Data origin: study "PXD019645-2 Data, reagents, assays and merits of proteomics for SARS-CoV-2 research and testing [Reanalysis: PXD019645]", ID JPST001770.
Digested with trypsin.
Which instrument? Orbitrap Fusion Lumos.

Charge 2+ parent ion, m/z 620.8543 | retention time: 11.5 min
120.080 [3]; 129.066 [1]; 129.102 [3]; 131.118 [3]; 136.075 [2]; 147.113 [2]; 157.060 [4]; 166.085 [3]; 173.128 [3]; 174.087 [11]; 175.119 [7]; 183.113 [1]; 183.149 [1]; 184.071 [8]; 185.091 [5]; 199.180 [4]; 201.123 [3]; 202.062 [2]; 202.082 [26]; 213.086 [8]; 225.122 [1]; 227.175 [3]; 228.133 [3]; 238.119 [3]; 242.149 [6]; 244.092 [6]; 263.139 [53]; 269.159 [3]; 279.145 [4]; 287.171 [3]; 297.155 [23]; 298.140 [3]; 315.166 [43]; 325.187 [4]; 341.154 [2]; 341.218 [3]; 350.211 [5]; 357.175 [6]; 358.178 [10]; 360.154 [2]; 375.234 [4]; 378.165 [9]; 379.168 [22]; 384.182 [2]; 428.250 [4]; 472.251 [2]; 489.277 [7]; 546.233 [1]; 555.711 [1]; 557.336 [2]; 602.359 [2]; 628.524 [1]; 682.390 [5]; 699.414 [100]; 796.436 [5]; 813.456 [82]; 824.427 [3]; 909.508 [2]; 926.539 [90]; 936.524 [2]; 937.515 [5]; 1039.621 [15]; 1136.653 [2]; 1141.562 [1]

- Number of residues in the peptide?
  The peptide has 11 residues.

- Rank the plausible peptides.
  {"NSILNPINSIR": 0.99}

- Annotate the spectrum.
  SI-CO internal (173.13); a2 (174.09); y1 (175.12); SI-H2O internal (183.11); b2-H2O (184.07); IL-CO internal (199.18); SI internal (201.12); b2 (202.08); IL internal (227.18); LN internal (228.13); a3 (287.17); b3-H2O (297.16); b3-NH3 (298.14); b3 (315.17); LNP internal (325.19); ILN internal (341.22); y6^2 (350.21); y3 (375.23); b4 (428.25); y4-NH3 (472.25); y4 (489.28); y5 (602.36); y6-NH3 (682.39); y6 (699.41); y7-NH3 (796.44); y7 (813.46); y8-NH3 (909.51); y8 (926.54); y9 (1039.62)

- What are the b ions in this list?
  b2, b3 and b4.

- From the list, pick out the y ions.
  y1, y3, y4, y5, y6, y7, y8 and y9.

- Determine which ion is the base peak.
  Peak m/z 699.414 -> y6: the last 6 residues (PINSIR), charge 1+.